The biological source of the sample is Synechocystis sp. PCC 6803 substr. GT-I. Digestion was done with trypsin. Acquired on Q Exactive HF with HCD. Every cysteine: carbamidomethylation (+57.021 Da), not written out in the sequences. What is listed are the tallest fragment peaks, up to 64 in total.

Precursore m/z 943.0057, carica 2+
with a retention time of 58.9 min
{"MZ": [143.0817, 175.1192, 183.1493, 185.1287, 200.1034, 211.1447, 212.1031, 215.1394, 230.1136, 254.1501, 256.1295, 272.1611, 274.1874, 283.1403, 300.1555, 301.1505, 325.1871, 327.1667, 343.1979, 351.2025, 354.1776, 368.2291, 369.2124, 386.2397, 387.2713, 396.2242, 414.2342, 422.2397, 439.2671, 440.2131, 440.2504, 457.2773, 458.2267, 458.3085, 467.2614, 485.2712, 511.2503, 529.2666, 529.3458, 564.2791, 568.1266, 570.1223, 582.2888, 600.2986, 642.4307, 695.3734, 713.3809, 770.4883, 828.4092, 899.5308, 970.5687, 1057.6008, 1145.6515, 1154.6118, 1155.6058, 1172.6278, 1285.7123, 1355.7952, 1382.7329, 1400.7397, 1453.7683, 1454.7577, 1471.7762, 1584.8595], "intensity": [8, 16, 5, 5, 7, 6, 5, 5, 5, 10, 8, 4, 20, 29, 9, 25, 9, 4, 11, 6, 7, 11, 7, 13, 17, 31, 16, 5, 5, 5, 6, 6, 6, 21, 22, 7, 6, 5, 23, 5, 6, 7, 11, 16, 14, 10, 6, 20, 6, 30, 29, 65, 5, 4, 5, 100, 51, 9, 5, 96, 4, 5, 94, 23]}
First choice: AAGTLADLDSAEQLAAIVR
Posterior probability: 0.99
Mods: none
Calculated monoisotopic mass: 1883.9953 Da
Precursor error: +0.8 ppm
Explained intensity: 87%
Protein match: UDP-N-acetylglucosamine--N-acetylmuramyl-(pentapeptide) pyrophosphoryl-undecaprenol N-acetylglucosamine transferase (murG, P74657)
Species: Synechocystis sp.
Neutral mass: 1883.997 Da
Order not fixed by the main ion series: none
Annotated peaks: b(2) at 143.0817; y(1) at 175.1192; LA internal at 185.1287; b(3) at 200.1034; AGT-H2O internal at 212.1031; TL internal at 215.1394; AGT internal at 230.1136; GTL-H2O internal at 254.1501; GTL internal at 272.1611; y(2) at 274.1874; b(4)-H2O at 283.1403; LAD internal at 300.1555; b(4) at 301.1505; AGTL internal at 343.1979; a(5) at 386.2397; y(3) at 387.2713; b(5)-H2O at 396.2242; b(5) at 414.2342; a(6) at 457.2773; y(4) at 458.3085; b(6)-H2O at 467.2614; b(6) at 485.2712; y(5) at 529.3458; b(7)-H2O at 582.2888; b(7) at 600.2986; y(6) at 642.4307; b(8)-H2O at 695.3734; b(8) at 713.3809; y(7) at 770.4883; b(9) at 828.4092; y(8) at 899.5308; y(9) at 970.5687; y(10) at 1057.6008; y(11)-H2O at 1154.6118; y(11)-NH3 at 1155.6058; y(11) at 1172.6278; y(12) at 1285.7123; y(13)-H2O at 1382.7329; y(13) at 1400.7397; y(14)-H2O at 1453.7683; y(14)-NH3 at 1454.7577; y(14) at 1471.7762; y(15) at 1584.8595